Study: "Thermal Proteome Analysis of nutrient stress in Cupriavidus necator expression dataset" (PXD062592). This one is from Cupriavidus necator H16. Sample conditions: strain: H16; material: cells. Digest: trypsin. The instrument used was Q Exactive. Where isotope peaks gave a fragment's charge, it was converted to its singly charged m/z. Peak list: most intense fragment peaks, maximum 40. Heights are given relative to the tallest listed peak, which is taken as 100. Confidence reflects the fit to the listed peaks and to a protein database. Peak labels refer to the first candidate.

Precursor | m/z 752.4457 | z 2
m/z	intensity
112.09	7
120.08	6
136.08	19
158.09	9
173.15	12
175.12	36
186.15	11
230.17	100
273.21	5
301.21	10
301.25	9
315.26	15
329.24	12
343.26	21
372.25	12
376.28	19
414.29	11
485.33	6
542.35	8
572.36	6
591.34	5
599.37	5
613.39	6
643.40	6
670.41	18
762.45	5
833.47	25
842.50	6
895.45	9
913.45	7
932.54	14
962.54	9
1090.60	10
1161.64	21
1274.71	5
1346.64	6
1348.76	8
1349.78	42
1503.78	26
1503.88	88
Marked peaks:
ion	m/z
y1	175.12
y9	962.54
y10	1090.60
y11	1161.64
b1	343.26
b2	414.29
b3	542.35
b4	599.37
b5	670.41
b6	833.47
b7	932.54
y1-NH3	158.09
a1	315.26
parent	1503.88
imm. R-NH3	112.09
imm. Y	136.08
whole tag	230.17
Suggested sequence: [+229.1629]-LAQGAYVINVAR
Match confidence: confident
Modifications: a TMT 6/10/11-plex tag on the N-terminus
Elemental formula: C65[13C]4H115N18[15N]O18
Intensity explained: 63%
Backbone bonds with an ion: 8 of 11
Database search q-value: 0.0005
Protein: D-3-Phosphoglycerate dehydrogenase (H16_A0185, Q0KF84)
Location: 217-228
Observed mass: 1502.877 Da
Order not shown by the fragments: I8-A11